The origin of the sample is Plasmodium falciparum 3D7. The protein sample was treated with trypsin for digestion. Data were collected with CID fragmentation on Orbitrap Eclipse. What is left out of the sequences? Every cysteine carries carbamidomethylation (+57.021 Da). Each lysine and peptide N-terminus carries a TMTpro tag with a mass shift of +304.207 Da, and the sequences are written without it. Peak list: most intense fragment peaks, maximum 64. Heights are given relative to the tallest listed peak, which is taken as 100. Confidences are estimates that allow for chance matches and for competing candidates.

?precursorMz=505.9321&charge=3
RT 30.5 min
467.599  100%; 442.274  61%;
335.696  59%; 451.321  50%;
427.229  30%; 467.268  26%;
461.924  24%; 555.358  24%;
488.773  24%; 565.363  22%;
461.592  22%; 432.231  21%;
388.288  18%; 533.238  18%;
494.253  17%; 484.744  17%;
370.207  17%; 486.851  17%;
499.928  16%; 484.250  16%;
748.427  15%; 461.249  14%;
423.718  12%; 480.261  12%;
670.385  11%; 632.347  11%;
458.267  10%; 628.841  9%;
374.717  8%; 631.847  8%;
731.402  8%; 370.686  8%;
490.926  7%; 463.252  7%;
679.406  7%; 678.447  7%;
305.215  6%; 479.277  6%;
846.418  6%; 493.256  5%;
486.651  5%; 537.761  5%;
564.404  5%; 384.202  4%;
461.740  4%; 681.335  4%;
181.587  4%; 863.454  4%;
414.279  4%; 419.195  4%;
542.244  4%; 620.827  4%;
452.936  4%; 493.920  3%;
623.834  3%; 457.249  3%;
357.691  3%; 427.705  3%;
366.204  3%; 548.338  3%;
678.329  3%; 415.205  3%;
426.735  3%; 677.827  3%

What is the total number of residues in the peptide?
Its length is 7 residues.

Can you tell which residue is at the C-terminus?
Lysine, i.e. K.

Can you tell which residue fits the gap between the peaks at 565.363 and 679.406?
Delta = 114.043; match: asparagine (N) (residue mass 114.043).

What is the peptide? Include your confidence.
- HIDS[+79.9663]NNK (prob. 99%)

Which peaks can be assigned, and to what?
{"305.215": "tag ion", "335.696": "b(3)++", "370.207": "b(4)-H3PO4++", "374.717": "y(4)-H3PO4++", "414.279": "a(1)", "419.195": "b(4)++", "427.229": "b(5)-H3PO4++", "432.231": "y(5)-H3PO4++", "442.274": "b(1)", "451.321": "y(1)", "484.250": "b(6)-H3PO4++", "488.773": "y(6)-H3PO4++", "499.928": "p-H2O+++", "533.238": "b(6)++", "537.761": "y(6)++", "548.338": "y(2)-NH3", "555.358": "b(2)", "565.363": "y(2)", "670.385": "b(3)", "679.406": "y(3)", "748.427": "y(4)-H3PO4", "863.454": "y(5)-H3PO4"}

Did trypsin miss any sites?
No missed sites.

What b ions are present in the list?
b1, b2, b3, b4 and b6.

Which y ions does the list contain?
y1, y2, y3 and y6.

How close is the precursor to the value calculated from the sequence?
The calculated m/z equals 505.9319; accordingly, the error equals +0.3 ppm.